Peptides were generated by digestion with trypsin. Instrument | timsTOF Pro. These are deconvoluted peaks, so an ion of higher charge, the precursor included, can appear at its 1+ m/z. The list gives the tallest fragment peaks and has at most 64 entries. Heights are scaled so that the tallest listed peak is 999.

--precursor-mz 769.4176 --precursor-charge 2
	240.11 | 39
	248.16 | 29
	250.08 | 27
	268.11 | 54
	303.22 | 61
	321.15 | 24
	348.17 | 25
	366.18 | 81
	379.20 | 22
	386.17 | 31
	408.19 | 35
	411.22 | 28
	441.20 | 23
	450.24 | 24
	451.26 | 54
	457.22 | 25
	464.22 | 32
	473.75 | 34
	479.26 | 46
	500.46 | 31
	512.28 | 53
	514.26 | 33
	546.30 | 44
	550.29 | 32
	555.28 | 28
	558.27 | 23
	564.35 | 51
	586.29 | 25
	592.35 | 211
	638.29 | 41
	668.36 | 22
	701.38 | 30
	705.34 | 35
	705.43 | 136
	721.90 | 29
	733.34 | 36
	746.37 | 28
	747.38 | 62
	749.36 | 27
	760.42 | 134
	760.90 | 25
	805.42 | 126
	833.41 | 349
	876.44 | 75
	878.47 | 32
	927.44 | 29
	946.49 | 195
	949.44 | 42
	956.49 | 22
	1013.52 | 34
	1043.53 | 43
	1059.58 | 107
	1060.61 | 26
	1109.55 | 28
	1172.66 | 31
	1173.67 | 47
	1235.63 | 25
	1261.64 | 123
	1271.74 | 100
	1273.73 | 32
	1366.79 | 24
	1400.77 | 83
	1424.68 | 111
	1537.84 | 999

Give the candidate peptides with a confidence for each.
HEVLLISAEQDKR (firm)

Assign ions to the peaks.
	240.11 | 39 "?"
	248.16 | 29 "?"
	250.08 | 27 "?"
	268.11 | 54 "?"
	303.22 | 61 "y2"
	321.15 | 24 "?"
	348.17 | 25 "?"
	366.18 | 81 "b3"
	379.20 | 22 "?"
	386.17 | 31 "?"
	408.19 | 35 "?"
	411.22 | 28 "?"
	441.20 | 23 "?"
	450.24 | 24 "?"
	451.26 | 54 "?"
	457.22 | 25 "?"
	464.22 | 32 "?"
	473.75 | 34 "y8^2+"
	479.26 | 46 "b4"
	500.46 | 31 "?"
	512.28 | 53 "?"
	514.26 | 33 "?"
	546.30 | 44 "y4"
	550.29 | 32 "?"
	555.28 | 28 "?"
	558.27 | 23 "?"
	564.35 | 51 "a5"
	586.29 | 25 "?"
	592.35 | 211 "b5"
	638.29 | 41 "?"
	668.36 | 22 "?"
	701.38 | 30 "?"
	705.34 | 35 "?"
	705.43 | 136 "b6"
	721.90 | 29 "?"
	733.34 | 36 "?"
	746.37 | 28 "y6"
	747.38 | 62 "?"
	749.36 | 27 "?"
	760.42 | 134 "precursor-H2O^2+"
	760.90 | 25 "precursor-NH3^2+"
	805.42 | 126 "?"
	833.41 | 349 "y7"
	876.44 | 75 "?"
	878.47 | 32 "?"
	927.44 | 29 "?"
	946.49 | 195 "y8"
	949.44 | 42 "?"
	956.49 | 22 "?"
	1013.52 | 34 "?"
	1043.53 | 43 "?"
	1059.58 | 107 "y9"
	1060.61 | 26 "?"
	1109.55 | 28 "?"
	1172.66 | 31 "y10"
	1173.67 | 47 "?"
	1235.63 | 25 "b11"
	1261.64 | 123 "?"
	1271.74 | 100 "y11"
	1273.73 | 32 "?"
	1366.79 | 24 "?"
	1400.77 | 83 "y12"
	1424.68 | 111 "?"
	1537.84 | 999 "precursor"

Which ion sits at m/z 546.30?
You are looking at y4 at m/z 546.30, which corresponds to the last 4 residues (QDKR), charge 1+.

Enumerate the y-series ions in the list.
y2, y4, y6, y7, y8, y9, y10, y11 and y12.